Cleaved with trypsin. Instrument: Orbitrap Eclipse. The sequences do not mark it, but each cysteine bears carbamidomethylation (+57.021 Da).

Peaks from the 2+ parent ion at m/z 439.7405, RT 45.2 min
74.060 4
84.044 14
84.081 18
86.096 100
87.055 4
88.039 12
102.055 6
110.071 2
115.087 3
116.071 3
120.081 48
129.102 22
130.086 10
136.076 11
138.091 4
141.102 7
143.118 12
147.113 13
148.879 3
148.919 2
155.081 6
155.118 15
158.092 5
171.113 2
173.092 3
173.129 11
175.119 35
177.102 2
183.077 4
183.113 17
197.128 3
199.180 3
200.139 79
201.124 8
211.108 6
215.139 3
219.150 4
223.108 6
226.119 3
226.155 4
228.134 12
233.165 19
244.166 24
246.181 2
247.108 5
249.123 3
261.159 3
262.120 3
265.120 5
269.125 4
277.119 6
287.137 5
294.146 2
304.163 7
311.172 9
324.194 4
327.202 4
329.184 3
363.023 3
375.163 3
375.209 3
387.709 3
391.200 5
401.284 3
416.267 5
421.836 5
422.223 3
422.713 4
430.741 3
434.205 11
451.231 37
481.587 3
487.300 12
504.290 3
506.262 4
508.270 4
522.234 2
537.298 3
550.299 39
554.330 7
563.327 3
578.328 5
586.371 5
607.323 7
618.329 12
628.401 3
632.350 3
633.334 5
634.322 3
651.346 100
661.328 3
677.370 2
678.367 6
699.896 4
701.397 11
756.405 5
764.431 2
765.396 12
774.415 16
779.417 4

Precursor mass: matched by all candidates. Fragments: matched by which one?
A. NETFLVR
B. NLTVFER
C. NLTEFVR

NLTVFER (B).

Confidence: 0.99
Marked peaks: 74.060 = T immonium | 84.044 = E-H2O immonium | 86.096 = L/I immonium | 87.055 = a1 | 102.055 = E immonium | 120.081 = F immonium | 158.092 = y1-NH3 | 173.129 = internal TV-CO | 175.119 = y1 | 183.113 = internal TV-H2O | 197.128 = internal LT-H2O | 200.139 = a2 | 201.124 = internal TV | 211.108 = b2-NH3 | 215.139 = internal LT | 228.134 = b2 | 249.123 = internal FE-CO | 277.119 = internal FE | 287.137 = y2-NH3 | 304.163 = y2 | 311.172 = b3-H2O | 329.184 = b3 | 434.205 = y3-NH3 | 451.231 = y3 | 550.299 = y4 | 633.334 = y5-H2O | 634.322 = y5-NH3 | 651.346 = y5 | 764.431 = y6